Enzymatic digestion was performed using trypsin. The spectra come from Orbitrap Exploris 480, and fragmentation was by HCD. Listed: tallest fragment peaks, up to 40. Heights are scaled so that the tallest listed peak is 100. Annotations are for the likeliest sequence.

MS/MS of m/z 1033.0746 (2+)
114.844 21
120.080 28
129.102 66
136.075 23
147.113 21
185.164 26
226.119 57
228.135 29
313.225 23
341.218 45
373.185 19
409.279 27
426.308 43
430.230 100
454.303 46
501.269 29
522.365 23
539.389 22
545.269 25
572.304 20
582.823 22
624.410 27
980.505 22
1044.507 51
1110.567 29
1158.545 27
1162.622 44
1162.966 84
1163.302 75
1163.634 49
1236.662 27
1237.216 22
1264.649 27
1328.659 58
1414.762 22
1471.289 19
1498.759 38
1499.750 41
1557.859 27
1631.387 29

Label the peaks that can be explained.
129.102 y1-H2O, 147.113 y1, 228.135 b3, 313.225 a4, 341.218 b4, 426.308 a5, 430.230 y4, 454.303 b5, 501.269 y5, 572.304 y6, 624.410 b7, 980.505 y10-CH4SO, 1044.507 y10, 1158.545 y11, 1264.649 y13-CH4SO, 1328.659 y13, 1498.759 y15, 1499.750 y15 isotope

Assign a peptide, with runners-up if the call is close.
GLGLLLGIGLNPEM[+15.9949]VAAPEGK (99%)

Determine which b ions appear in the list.
b3, b4, b5 and b7.